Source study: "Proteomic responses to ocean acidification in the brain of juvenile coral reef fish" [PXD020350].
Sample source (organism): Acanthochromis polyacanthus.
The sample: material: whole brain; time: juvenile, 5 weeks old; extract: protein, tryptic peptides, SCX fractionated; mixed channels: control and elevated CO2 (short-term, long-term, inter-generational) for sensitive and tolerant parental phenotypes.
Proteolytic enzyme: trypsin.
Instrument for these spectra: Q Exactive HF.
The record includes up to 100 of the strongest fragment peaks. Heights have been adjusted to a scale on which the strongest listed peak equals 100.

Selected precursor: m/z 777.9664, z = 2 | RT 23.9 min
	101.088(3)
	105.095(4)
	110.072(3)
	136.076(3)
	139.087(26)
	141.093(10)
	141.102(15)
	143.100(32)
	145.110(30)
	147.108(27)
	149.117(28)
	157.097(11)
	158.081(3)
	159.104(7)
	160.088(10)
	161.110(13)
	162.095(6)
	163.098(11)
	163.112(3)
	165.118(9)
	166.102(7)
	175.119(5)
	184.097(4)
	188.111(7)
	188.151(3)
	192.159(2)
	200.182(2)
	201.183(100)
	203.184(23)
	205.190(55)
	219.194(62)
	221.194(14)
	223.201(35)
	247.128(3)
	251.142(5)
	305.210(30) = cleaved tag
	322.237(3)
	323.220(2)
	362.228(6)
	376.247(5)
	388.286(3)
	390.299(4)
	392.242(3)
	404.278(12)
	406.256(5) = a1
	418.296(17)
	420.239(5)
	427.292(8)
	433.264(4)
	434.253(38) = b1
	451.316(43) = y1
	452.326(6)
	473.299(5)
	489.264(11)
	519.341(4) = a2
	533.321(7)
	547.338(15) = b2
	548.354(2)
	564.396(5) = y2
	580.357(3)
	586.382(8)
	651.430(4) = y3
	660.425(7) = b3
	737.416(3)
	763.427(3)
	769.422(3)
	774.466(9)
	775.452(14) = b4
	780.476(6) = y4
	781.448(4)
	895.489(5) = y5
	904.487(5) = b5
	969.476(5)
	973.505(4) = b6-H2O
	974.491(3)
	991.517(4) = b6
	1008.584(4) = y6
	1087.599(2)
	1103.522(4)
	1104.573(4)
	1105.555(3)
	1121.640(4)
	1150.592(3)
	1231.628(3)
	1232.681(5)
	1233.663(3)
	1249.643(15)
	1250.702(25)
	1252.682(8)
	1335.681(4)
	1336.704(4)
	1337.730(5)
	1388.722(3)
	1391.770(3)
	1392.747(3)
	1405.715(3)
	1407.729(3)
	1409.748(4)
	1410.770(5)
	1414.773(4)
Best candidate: [iTRAQ8plex]-EILDESLK[iTRAQ8plex] (prob. 99%)
Mods: an iTRAQ 8-plex tag on the N-terminus and an iTRAQ 8-plex tag on K8
Molecular formula: C55[13C]14H119N15[15N]2O22
Theoretical neutral mass: 1553.9126 Da
Error: +3.6 ppm
Share of listed intensity explained: 19%
Backbone bonds with an ion: 7 of 7
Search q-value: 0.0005
From protein: Programmed cell death 6-interacting protein (A0A3Q1FN14)
Location: 453-460